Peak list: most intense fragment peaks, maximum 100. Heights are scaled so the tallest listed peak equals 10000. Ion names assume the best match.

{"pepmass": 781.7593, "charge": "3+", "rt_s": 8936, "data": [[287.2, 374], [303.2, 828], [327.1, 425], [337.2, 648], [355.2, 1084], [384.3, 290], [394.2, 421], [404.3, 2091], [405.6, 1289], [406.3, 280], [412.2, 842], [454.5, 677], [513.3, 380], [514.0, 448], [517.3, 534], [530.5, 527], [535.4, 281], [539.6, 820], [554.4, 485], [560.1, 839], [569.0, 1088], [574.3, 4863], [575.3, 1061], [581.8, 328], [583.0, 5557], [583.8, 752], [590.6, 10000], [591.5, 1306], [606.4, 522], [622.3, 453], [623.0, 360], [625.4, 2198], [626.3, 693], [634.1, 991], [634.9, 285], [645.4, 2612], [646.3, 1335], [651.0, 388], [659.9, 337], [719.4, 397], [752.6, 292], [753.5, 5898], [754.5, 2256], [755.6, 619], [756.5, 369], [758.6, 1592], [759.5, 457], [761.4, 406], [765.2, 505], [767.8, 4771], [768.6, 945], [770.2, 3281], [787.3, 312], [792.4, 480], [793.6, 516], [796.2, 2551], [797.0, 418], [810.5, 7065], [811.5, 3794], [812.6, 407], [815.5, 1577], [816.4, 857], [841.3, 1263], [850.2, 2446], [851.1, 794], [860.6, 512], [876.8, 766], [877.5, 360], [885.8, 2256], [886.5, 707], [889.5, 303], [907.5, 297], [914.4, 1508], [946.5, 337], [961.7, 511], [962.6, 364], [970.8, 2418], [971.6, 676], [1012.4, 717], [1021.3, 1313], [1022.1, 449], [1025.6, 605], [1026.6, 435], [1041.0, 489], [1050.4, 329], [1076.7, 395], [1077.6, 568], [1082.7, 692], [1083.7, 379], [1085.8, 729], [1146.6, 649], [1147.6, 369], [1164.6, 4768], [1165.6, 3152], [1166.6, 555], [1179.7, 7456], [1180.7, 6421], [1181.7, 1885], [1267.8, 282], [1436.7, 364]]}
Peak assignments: 590.6 is y13 2+, 1179.7 is y13, 810.5 is b7, 1180.7 is y13 M+1, 753.5 is b6, 583.0 is b11 2+, 574.3 is y6, 767.8 is y17 2+, 1164.6 is b11, 811.5 is b7 M+1, 1165.6 is b11 M+1, 645.4 is y7, 796.2 is y18 2+, 850.2 is b17 2+, 970.8 is b20 2+, 754.5 is b6 M+1, 885.8 is b18 2+, 625.4 is b5, 404.3 is y4, 758.6 is y8 or y17-H2O 2+, 815.5 is y9, 914.4 is b19 2+, 646.3 is y7 M+1, 1021.3 is b21 2+, 575.3 is y6 M+1, 634.1 is y14 2+, 816.4 is y9 M+1, 303.2 is y3, 539.6 is b10 2+, 626.3 is b5 M+1, 1082.7 is y12, 1146.6 is b11-H2O, 1025.6 is y11, 1077.6 is b10, 517.3 is y5, 554.4 is b4, 792.4 is b7-H2O, 1026.6 is y11 M+1, 1083.7 is y12 M+1, 287.2 is b1, 1436.7 is y16, 659.9 is b13 2+, 889.5 is b8-H2O, 907.5 is b8, 384.3 is b2
Potential peptides:
  [TMT6plex]-GPP[Oxidation]GAQGPP[Oxidation]GSPGPLGIAGLTGAR [70%]
  other [30%]

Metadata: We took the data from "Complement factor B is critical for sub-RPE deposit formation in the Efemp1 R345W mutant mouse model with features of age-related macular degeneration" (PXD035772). The material is from Mus musculus. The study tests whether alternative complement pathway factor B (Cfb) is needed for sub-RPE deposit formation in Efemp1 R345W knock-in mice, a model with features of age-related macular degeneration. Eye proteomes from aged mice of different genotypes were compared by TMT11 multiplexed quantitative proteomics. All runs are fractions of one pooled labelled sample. Digested with trypsin. Peptides were fragmented with CID and the spectra were recorded on Orbitrap Fusion Lumos. Fragments were measured at unit resolution, so match them within 0.5 m/z.